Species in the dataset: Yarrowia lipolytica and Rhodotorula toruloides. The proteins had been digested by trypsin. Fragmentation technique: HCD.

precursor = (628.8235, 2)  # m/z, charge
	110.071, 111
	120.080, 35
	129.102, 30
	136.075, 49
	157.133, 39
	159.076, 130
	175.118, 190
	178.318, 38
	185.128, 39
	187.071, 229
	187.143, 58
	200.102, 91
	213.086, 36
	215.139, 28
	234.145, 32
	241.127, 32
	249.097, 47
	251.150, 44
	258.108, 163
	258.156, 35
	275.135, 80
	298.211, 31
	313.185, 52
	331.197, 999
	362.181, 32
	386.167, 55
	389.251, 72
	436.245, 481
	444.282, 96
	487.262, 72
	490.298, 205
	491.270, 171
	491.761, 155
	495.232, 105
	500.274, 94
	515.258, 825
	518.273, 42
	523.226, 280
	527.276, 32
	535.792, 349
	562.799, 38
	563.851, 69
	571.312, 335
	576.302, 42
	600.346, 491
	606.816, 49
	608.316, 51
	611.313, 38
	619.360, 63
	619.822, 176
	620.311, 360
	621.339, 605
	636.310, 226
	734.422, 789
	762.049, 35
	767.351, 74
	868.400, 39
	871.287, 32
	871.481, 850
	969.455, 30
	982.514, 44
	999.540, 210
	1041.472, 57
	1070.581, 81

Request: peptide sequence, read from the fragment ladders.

Given a precursor m/z of 628.8235 and a charge of 2+, the neutral mass equals 1255.632 Da.

y ladder (C-terminus first), start = water + proton (19.018):
y1 175.118: +156.100 = R
y3 389.251: +214.133 = perhaps L/I + T (order unknown)
y4 490.298: +101.047 = T
y5 621.339: +131.041 = M
y6 734.422: +113.083 = L/I
y7 871.481: +137.059 = H
y8 999.540: +128.059 = Q
y9 1070.581: +71.041 = A
MH+ exceeds the last y ion by 186.06, corresponding to perhaps A + D, or E + G (order unknown)

Starting from a proton (1.007), the b series reads from the N-terminus:
b(n) 187.071: +186.064 = perhaps W, or A + D, or E + G (order unknown)
b(n) 258.108: +71.037 = A
b(n) 386.167: +128.059 = Q
b(n) 523.226: +137.059 = H
b(n) 636.310: +113.084 = L/I
b(n) 767.351: +131.041 = M
b(n) 868.400: +101.049 = T
Delta (MH+ - H2O - last b): 370.23 = unidentified residues

Sequence with mass gaps: {186.064}AQHLMT{214.133}R. L is written for L/I.

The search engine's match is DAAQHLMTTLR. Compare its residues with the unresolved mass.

186.064: DA, 186.064 by calculation
214.133: TL, 214.132 by calculation
Whole peptide: calculated 1255.634 Da, measured 1255.632.

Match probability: 0.99
Explained peaks: 175.118 y1 | 389.251 y3 | 490.298 y4 | 621.339 y5 | 734.422 y6 | 871.481 y7 | 436.245 y7^2+ | 999.540 y8 | 500.274 y8^2+ | 1070.581 y9 | 535.792 y9^2+ | 571.312 y10^2+ | 187.071 b2 | 258.108 b3 | 386.167 b4 | 523.226 b5 | 636.310 b6 | 767.351 b7 | 868.400 b8 | 982.514 y8-17 | 491.270 y8-18^2+ | 491.761 y8-17^2+ | 527.276 y9-17^2+ | 562.799 y10-17^2+ | 159.076 a2 | 495.232 a5 | 608.316 a6 | 619.822 parent-18^2+ | 620.311 parent-17^2+ | 187.143 internal-TL-28 | 200.102 internal-AQ | 215.139 internal-TL | 251.150 internal-HL | 110.071 immonium H